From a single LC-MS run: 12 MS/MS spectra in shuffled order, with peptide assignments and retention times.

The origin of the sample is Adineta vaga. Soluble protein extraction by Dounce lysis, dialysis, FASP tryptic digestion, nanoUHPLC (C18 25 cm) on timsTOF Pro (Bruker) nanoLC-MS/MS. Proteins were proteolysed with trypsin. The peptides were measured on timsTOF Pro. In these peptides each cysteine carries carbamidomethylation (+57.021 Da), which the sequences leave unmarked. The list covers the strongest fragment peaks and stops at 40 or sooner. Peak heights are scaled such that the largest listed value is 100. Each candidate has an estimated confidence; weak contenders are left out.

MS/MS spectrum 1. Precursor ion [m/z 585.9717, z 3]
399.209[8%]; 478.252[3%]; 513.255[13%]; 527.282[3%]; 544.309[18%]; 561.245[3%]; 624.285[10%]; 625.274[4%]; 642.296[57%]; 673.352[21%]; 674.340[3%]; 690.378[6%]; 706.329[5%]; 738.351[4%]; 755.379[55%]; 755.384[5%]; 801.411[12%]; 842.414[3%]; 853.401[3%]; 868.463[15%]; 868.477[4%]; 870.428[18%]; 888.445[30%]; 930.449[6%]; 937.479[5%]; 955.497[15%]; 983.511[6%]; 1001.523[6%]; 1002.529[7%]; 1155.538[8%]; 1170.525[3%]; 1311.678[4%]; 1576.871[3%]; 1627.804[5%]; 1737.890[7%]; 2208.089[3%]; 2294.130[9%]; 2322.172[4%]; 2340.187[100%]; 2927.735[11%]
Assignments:
| m/z | ion |
|---|---|
| 399.21 | y3 |
| 513.26 | y4 |
| 642.30 | y5 |
| 755.38 | y6 |
| 868.46 | y7 |
| 955.50 | y8 |
| 478.25 | y8++ |
| 1627.80 | y15 |
| 544.31 | b6 |
| 673.35 | b7 |
| 801.41 | b8 |
| 888.45 | b9 |
| 1001.52 | b10 |
| 624.29 | y5-H2O |
| 625.27 | y5-NH3 |
| 738.35 | y6-NH3 |
| 937.48 | y8-H2O |
| 527.28 | b6-NH3 |
| 870.43 | b9-H2O |
| 983.51 | b10-H2O |
| 1002.53 | b10 iso1 |
Peptide call: KGSTAVEQSLIENSHR
Posterior probability: 0.99
RT (min): 19.9

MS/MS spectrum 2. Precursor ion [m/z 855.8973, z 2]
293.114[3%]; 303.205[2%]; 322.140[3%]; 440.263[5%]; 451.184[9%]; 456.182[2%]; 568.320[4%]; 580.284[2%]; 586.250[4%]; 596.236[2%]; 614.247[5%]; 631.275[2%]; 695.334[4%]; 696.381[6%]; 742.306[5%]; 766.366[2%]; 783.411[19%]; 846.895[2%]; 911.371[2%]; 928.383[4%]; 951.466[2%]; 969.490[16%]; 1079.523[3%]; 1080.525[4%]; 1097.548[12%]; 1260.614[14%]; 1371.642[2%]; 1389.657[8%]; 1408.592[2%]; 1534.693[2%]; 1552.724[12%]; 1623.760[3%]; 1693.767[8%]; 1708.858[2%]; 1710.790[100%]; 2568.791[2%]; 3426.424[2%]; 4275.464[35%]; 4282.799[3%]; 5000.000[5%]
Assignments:
| m/z | ion |
|---|---|
| 303.21 | y3 |
| 440.26 | y4 |
| 568.32 | y5 |
| 696.38 | y6 |
| 783.41 | y7 |
| 969.49 | y8 |
| 1097.55 | y9 |
| 1260.61 | y10 |
| 1389.66 | y11 |
| 695.33 | y11++ |
| 1552.72 | y12 |
| 1623.76 | y13 |
| 322.14 | b3 |
| 451.18 | b4 |
| 614.25 | b5 |
| 742.31 | b6 |
| 928.38 | b7 |
| 1408.59 | b11 |
| 1080.53 | y9-NH3 |
| 1371.64 | y11-H2O |
| 596.24 | b5-H2O |
| 586.25 | a5 |
| 846.90 | p-H2O++ |
| 1710.79 | p |
| 293.11 | int YE |
Peptide call: SAYEYQWSQQHVGK
Posterior probability: 0.99
RT (min): 29.7

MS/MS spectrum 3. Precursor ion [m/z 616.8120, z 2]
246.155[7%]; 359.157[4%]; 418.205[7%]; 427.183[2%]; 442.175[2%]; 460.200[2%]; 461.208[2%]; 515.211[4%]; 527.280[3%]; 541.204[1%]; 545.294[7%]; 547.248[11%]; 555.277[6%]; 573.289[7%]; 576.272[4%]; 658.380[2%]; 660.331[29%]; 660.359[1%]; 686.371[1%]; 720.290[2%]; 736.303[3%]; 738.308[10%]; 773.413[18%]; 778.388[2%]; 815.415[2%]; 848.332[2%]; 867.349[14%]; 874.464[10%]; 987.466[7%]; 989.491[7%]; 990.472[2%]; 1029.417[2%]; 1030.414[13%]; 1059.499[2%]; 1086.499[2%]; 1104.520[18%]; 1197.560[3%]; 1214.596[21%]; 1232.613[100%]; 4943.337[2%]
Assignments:
| m/z | ion |
|---|---|
| 246.16 | y2 |
| 418.21 | y4 |
| 547.25 | y5 |
| 660.33 | y6 |
| 773.41 | y7 |
| 874.46 | y8 |
| 989.49 | y9 |
| 1104.52 | y10 |
| 359.16 | b3 |
| 460.20 | b4 |
| 573.29 | b5 |
| 686.37 | b6 |
| 815.42 | b7 |
| 987.47 | b9 |
| 1086.50 | y10-H2O |
| 555.28 | b5-H2O |
| 545.29 | a5 |
| 658.38 | a6 |
| 1232.61 | p |
Peptide call: KDDTILEGDAR
Posterior probability: 0.99
RT (min): 17.9

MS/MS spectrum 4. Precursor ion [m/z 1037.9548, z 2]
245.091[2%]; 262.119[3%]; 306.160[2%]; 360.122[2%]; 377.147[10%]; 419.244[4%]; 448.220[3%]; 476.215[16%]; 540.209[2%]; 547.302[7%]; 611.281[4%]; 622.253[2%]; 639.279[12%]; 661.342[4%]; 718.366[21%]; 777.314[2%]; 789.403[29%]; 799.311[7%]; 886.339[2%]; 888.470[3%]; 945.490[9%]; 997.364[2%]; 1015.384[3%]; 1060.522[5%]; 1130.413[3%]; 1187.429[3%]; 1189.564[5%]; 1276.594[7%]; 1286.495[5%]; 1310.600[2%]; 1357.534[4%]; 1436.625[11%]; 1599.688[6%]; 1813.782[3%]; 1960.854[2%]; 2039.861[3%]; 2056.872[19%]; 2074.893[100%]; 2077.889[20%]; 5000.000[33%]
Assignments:
| m/z | ion |
|---|---|
| 306.16 | y2 |
| 419.24 | y3 |
| 547.30 | y5 |
| 661.34 | y6 |
| 718.37 | y7 |
| 789.40 | y8 |
| 888.47 | y9 |
| 945.49 | y10 |
| 1060.52 | y11 |
| 1189.56 | y12 |
| 1276.59 | y13 |
| 1436.63 | y14 |
| 1599.69 | y15 |
| 1813.78 | y17 |
| 1960.85 | y18 |
| 262.12 | b2 |
| 377.15 | b3 |
| 476.22 | b4 |
| 639.28 | b5 |
| 799.31 | b6 |
| 886.34 | b7 |
| 1015.38 | b8 |
| 1130.41 | b9 |
| 1187.43 | b10 |
| 1286.50 | b11 |
| 1357.53 | b12 |
| 245.09 | b2-NH3 |
| 360.12 | b3-NH3 |
| 622.25 | b5-NH3 |
| 997.36 | b8-H2O |
| 448.22 | a4 |
| 611.28 | a5 |
| 2074.89 | p |
Peptide call: NFDVYCSEDGVAGNGALMR
Posterior probability: 0.99
RT (min): 60.6

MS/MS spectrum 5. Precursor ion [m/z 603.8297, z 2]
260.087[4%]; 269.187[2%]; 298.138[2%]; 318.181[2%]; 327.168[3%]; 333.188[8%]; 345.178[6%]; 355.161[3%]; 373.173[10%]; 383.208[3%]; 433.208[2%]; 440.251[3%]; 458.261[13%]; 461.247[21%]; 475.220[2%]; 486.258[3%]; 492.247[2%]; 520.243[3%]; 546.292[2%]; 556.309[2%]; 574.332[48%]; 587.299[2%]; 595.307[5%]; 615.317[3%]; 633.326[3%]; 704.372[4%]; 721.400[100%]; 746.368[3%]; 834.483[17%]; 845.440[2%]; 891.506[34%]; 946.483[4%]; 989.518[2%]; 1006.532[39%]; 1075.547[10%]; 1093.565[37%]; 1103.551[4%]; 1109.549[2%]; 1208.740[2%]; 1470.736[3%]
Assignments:
| m/z | ion |
|---|---|
| 333.19 | y3 |
| 461.25 | y4 |
| 574.33 | y5 |
| 721.40 | y6 |
| 834.48 | y7 |
| 891.51 | y8 |
| 1006.53 | y9 |
| 1093.57 | y10 |
| 373.17 | b4 |
| 486.26 | b5 |
| 633.33 | b6 |
| 704.37 | y6-NH3 |
| 1075.55 | y10-H2O |
| 298.14 | b3-H2O |
| 355.16 | b4-H2O |
| 615.32 | b6-H2O |
| 345.18 | a4 |
| 458.26 | a5 |
| 260.09 | int SDG |
| 318.18 | int GLF |
| 433.21 | int DGLF |
Peptide call: LSDGLFLQSAR
Posterior probability: 0.99
RT (min): 50.0

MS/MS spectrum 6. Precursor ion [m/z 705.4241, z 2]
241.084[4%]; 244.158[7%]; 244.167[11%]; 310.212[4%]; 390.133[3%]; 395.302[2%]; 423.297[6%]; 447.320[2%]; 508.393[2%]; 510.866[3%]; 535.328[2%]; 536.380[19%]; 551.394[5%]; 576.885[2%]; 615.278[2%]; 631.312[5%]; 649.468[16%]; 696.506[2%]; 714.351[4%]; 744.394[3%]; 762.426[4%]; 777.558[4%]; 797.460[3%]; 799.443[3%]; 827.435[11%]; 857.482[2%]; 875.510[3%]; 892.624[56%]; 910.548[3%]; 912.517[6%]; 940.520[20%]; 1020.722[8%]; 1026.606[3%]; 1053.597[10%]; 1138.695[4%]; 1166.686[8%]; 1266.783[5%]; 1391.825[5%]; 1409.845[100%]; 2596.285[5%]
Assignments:
| m/z | ion |
|---|---|
| 244.17 | y2 |
| 696.51 | y6 |
| 892.62 | y8 |
| 1020.72 | y9 |
| 510.87 | y9++ |
| 1266.78 | y11 |
| 390.13 | b3 |
| 615.28 | b5 |
| 714.35 | b6 |
| 827.44 | b7 |
| 940.52 | b8 |
| 1053.60 | b9 |
| 1166.69 | b10 |
| 241.08 | b2-H2O |
| 799.44 | a7 |
| 1138.70 | a10 |
| 1409.85 | p |
| 310.21 | int PVL |
| 423.30 | int PVLL |
| 536.38 | int PVLLL |
| 649.47 | int PVLLLL |
Peptide call: (+42.01)-TDMKPVLLLLPK
Posterior probability: 0.99
RT (min): 84.7

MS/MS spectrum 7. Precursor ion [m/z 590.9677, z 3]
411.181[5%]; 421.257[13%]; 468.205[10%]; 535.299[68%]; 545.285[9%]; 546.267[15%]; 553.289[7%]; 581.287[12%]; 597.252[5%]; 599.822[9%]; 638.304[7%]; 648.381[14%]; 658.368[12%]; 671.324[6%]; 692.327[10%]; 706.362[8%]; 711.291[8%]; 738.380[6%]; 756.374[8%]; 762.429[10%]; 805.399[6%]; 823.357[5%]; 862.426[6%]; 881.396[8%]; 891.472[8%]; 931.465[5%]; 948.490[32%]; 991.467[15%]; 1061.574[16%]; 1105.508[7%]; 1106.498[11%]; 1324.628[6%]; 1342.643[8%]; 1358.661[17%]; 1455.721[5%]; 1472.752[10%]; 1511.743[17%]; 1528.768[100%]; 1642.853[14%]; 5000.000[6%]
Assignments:
| m/z | ion |
|---|---|
| 421.26 | y3 |
| 535.30 | y4 |
| 648.38 | y5 |
| 762.43 | y6 |
| 891.47 | y7 |
| 948.49 | y8 |
| 1061.57 | y9 |
| 599.82 | y10++ |
| 1358.66 | y11 |
| 1528.77 | y13 |
| 931.47 | y8-NH3 |
| 671.32 | y11-NH3++ |
| 1511.74 | y13-NH3 |
| 756.37 | y13-NH3++ |
| 692.33 | b6-H2O |
| 805.40 | b7-H2O |
| 862.43 | b8-H2O |
| 991.47 | b9-H2O |
| 1105.51 | b10-H2O |
| 1106.50 | b10-NH3 |
| 411.18 | int LCH |
| 468.21 | int GLCH |
Peptide call: ELGLCHLGENINVFR
Posterior probability: 0.99
RT (min): 68.8

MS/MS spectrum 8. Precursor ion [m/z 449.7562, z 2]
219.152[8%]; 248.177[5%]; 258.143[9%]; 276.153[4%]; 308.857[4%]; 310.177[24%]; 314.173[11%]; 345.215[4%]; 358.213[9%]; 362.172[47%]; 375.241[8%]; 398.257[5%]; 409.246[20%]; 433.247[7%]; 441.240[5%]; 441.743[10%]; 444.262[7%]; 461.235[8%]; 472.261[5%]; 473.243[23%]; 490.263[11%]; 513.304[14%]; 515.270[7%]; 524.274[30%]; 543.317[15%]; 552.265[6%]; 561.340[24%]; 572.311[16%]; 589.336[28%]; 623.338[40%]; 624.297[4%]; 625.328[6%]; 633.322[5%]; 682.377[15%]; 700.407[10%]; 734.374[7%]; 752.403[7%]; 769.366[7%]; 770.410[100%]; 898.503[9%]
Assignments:
| m/z | ion |
|---|---|
| 310.18 | y2 |
| 409.25 | y3 |
| 524.27 | y4 |
| 623.34 | y5 |
| 770.41 | y6 |
| 375.24 | b3 |
| 490.26 | b4 |
| 589.34 | b5 |
| 752.40 | b6 |
| 358.21 | b3-NH3 |
| 472.26 | b4-H2O |
| 473.24 | b4-NH3 |
| 572.31 | b5-NH3 |
| 248.18 | a2 |
| 561.34 | a5 |
| 441.24 | p-NH3++ |
| 898.50 | p |
| 314.17 | int VDV |
| 362.17 | int FVD |
Peptide call: KFVDVYK
Posterior probability: 0.99
RT (min): 18.2

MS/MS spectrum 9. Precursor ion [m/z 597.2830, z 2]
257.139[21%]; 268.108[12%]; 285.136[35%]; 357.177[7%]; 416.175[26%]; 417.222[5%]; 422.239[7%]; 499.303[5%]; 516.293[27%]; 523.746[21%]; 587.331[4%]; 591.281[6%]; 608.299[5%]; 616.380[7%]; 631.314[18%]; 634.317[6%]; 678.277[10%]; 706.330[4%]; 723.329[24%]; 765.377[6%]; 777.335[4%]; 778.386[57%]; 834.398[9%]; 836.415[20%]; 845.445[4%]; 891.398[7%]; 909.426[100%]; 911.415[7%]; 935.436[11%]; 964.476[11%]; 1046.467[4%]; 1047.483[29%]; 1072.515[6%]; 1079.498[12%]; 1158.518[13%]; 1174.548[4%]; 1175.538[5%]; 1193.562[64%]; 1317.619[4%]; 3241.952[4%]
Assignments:
| m/z | ion |
|---|---|
| 417.22 | y4 |
| 516.29 | y5 |
| 631.31 | y6 |
| 778.39 | y7 |
| 909.43 | y8 |
| 1046.47 | y9 |
| 523.75 | y9++ |
| 285.14 | b2 |
| 416.18 | b3 |
| 678.28 | b5 |
| 777.34 | b6 |
| 891.40 | b8 |
| 257.14 | a2 |
| 1193.56 | p |
Peptide call: FHMFDVGGQR
Posterior probability: 0.99
Another precursor seems to contribute: LDQIDADFQK (2+, m/z 596.80): b3 357.18, y3 422.24, y6 723.33, y7 836.42, y8 964.48, y9 1079.50
RT (min): 38.9

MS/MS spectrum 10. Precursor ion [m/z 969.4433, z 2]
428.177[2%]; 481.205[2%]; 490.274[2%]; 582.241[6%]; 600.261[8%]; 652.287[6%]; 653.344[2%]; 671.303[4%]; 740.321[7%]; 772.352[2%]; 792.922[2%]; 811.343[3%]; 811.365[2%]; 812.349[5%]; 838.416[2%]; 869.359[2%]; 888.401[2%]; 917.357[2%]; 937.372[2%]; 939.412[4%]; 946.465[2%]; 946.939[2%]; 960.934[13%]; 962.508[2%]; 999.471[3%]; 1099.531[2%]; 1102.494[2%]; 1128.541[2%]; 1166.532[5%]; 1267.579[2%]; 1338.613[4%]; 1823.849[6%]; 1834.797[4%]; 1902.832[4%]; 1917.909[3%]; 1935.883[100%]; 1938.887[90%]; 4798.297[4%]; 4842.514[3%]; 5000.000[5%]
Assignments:
| m/z | ion |
|---|---|
| 740.32 | y5 |
| 811.34 | y6 |
| 939.41 | y7 |
| 1166.53 | y9 |
| 1267.58 | y10 |
| 1338.61 | y11 |
| 1823.85 | y16 |
| 428.18 | b4 |
| 600.26 | b6 |
| 671.30 | b7 |
| 772.35 | b8 |
| 999.47 | b10 |
| 481.21 | b5-H2O |
| 582.24 | b6-H2O |
| 869.36 | b9-NH3 |
| 960.93 | p-NH3++ |
Peptide call: NPESATATNLQACNQYR
Posterior probability: 0.99
RT (min): 30.0

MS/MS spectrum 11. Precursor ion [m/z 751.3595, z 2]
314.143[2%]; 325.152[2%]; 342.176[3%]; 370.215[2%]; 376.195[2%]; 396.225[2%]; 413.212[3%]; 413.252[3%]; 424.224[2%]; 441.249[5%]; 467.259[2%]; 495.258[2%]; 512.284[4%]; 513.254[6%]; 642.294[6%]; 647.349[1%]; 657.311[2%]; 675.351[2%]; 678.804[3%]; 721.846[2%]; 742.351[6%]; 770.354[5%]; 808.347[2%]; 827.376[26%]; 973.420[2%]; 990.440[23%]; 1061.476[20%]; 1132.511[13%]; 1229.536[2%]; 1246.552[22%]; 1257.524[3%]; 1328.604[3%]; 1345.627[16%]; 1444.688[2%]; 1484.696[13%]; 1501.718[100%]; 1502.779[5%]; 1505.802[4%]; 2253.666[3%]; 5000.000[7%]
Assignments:
| m/z | ion |
|---|---|
| 376.20 | y3 |
| 513.25 | y4 |
| 642.29 | y5 |
| 770.35 | y6 |
| 827.38 | y7 |
| 990.44 | y8 |
| 1061.48 | y9 |
| 1132.51 | y10 |
| 1246.55 | y11 |
| 1345.63 | y12 |
| 1444.69 | y13 |
| 441.25 | b5 |
| 512.28 | b6 |
| 675.35 | b7 |
| 973.42 | y8-NH3 |
| 1229.54 | y11-NH3 |
| 1328.60 | y12-NH3 |
| 424.22 | b5-NH3 |
| 495.26 | b6-NH3 |
| 413.25 | a5 |
| 647.35 | a7 |
| 742.35 | p-H2O++ |
| 1501.72 | p |
Peptide call: GVVNAAYGQEHNSR
Posterior probability: 0.99
RT (min): 11.6

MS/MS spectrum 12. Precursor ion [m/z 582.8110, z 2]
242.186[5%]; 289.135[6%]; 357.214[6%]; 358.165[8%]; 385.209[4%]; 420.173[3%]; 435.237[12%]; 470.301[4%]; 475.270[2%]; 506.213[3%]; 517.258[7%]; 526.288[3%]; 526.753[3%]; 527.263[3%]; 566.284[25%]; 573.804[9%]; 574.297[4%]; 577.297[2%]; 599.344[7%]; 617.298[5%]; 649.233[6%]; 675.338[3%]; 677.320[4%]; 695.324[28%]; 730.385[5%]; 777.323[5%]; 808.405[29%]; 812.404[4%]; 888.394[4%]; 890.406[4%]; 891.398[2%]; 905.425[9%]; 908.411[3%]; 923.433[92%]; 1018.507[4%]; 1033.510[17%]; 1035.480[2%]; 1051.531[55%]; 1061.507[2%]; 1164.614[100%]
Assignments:
| m/z | ion |
|---|---|
| 435.24 | y3 |
| 566.28 | y4 |
| 695.32 | y5 |
| 808.41 | y6 |
| 923.43 | y7 |
| 1051.53 | y8 |
| 242.19 | b2 |
| 357.21 | b3 |
| 470.30 | b4 |
| 599.34 | b5 |
| 730.39 | b6 |
| 890.41 | b7 |
| 1018.51 | b8 |
| 677.32 | y5-H2O |
| 905.43 | y7-H2O |
| 1033.51 | y8-H2O |
| 517.26 | y8-H2O++ |
| 573.80 | p-H2O++ |
| 574.30 | p-NH3++ |
| 1164.61 | p |
| 289.14 | int CK |
| 420.17 | int MCK |
Peptide call: LKDLEMCKK
Posterior probability: 0.99
RT (min): 7.8